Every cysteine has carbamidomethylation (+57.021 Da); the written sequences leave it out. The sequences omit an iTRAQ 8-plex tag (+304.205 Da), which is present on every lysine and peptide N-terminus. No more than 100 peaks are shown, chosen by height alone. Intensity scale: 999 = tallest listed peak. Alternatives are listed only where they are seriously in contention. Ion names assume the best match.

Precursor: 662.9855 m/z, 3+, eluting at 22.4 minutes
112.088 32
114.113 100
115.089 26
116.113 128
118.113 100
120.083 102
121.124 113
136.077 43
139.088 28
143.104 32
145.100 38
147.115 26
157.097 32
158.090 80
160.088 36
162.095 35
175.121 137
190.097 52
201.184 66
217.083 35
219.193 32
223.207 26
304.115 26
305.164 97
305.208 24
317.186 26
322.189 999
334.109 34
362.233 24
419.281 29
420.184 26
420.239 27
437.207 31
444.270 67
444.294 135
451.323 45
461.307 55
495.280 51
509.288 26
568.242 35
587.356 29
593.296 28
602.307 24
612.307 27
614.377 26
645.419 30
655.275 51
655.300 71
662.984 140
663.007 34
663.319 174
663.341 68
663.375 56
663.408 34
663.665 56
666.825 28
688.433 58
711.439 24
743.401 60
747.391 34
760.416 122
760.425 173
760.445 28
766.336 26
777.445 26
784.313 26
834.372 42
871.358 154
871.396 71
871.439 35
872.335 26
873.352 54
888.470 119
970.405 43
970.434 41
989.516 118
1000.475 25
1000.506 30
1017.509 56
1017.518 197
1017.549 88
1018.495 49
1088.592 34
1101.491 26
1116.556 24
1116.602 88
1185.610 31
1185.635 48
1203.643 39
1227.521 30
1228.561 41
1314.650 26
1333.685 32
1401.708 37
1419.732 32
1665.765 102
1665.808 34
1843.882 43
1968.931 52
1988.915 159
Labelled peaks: 175.12: y1 +R, 322.19: y2 +F, 437.21: y3 +D, 568.24: y4 +M, 655.28: y5 +S, 784.31: y6 +E, 871.36: y7 +S, 970.43: y8 +V, 1227.52: y10 +QE, 461.31: b1 +R, 760.43: b4 +PSD, 888.47: b5 +Q, 1017.52: b6 +E, 1116.60: b7 +V, 1203.64: b8 +S, 602.31: b8++, 666.83: b9++ +E, 1665.77: b12 +SMD, 158.09: y1-NH3, 305.16: y2-NH3, 420.18: y3-NH3, 743.40: b4-NH3, 871.44: b5-NH3, 1000.51: b6-NH3, 1185.61: b8-H2O, 1314.65: b9-H2O, 1401.71: b10-H2O, 1088.59: a7, 662.98: prec+++, 304.12: int SES, 112.09: R-NH3 immonium, 114.11: reporter ion, 116.11: reporter ion, 118.11: reporter ion, 663.32: prec+++ isotope
Leading candidate: RPSDQEVSESMDFR
Conf.: firm, 99%
Elemental formula: C75[13C]7H131N24[15N]O30S | Calculated monoisotopic mass: 1985.9420 Da | Error: -3.7 ppm | Bonds covered: 11 of 13 | From protein: RHD domain-containing protein (REL, A0ABI7VR24) | Species: Felis catus | Neutral mass: 1985.935 Da | Order not shown by the fragments: P2-D4

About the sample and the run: The sample was taken from Felis catus. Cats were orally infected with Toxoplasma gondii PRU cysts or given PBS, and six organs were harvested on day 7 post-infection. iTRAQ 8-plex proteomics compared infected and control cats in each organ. Experimental condition: time: 7 days post-infection. Cleaved with trypsin. Spectra were acquired on TripleTOF 5600.